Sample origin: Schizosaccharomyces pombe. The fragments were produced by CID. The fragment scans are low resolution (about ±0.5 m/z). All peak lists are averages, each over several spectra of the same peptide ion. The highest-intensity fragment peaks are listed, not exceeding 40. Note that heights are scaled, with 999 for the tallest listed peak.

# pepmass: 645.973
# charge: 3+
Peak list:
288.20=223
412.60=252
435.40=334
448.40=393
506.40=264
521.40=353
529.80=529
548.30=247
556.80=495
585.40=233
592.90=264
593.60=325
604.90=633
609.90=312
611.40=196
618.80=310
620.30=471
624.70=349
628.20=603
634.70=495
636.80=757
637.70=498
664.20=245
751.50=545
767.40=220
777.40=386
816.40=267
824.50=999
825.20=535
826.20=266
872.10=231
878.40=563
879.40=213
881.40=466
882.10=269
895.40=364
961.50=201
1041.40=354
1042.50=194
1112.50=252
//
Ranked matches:
- GLHVNEDIYAGM[Oxidation]NAM[Oxidation]LR: high, 99%
Modifications: oxidation on M12 and oxidation on M15; Calculated mass: 1934.8979 Da; Intensity explained: 55%; Cleavages seen: 9 of 16; From protein: 1,3-beta-glucan synthase component bgs4 (bgs4, O74475); Protein positions: 1276-1292; Organism: Schizosaccharomyces pombe; Order taken from the database: G1-I8
Peaks accounted for: 288.20: y2, 435.40: y3, 506.40: y4, 620.30: y5, 767.40: y6, 824.50: y7, 412.60: y7++, 895.40: y8, 448.40: y8++, 529.80: y9++, 878.40: b8, 1041.40: b9, 1112.50: b10, 556.80: b10++, 585.40: b11++, 751.50: b14++, 825.20: b15++, 881.40: b16++, 521.40: b9++ or b5, 879.40: b8 M+1, 1042.50: b9 M+1